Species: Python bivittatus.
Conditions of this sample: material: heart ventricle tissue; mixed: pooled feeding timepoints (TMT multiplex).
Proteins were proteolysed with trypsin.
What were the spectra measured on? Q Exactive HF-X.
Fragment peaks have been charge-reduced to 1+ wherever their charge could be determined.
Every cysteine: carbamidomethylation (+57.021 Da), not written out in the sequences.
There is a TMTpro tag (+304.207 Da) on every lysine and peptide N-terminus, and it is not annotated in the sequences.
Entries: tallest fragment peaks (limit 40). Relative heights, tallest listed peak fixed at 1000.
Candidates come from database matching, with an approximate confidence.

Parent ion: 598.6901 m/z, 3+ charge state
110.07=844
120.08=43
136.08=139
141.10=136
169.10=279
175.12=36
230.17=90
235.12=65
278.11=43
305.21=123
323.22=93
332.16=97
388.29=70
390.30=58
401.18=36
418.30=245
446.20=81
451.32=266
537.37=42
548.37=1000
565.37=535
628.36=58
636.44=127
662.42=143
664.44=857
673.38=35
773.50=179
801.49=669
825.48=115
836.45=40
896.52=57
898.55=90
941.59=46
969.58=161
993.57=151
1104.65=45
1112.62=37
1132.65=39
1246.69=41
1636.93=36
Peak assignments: 451.32 y1, 548.37 y2, 662.42 y3, 825.48 y4, 896.52 y5, 993.57 y6, 418.30 b1, 565.37 b2, 664.44 b3, 801.49 b4, 898.55 b5, 969.58 b6, 1132.65 b7, 1246.69 b8, 390.30 a1, 537.37 a2, 636.44 a3, 773.50 a4, 941.59 a6, 1104.65 a7, 141.10 int(PA-CO), 169.10 int(PA), 235.12 int(HP), 278.11 int(YN), 332.16 int(PAY), 446.20 int(PAYN), 110.07 Imm-H, 120.08 Imm-F, 136.08 Imm-Y, 305.21 tag ion
First choice: LFVHPAYNPK
How sure: high
Modifications: only the fixed ones
Precursor mass error: -0.0 ppm
Bonds covered: 9 of 9
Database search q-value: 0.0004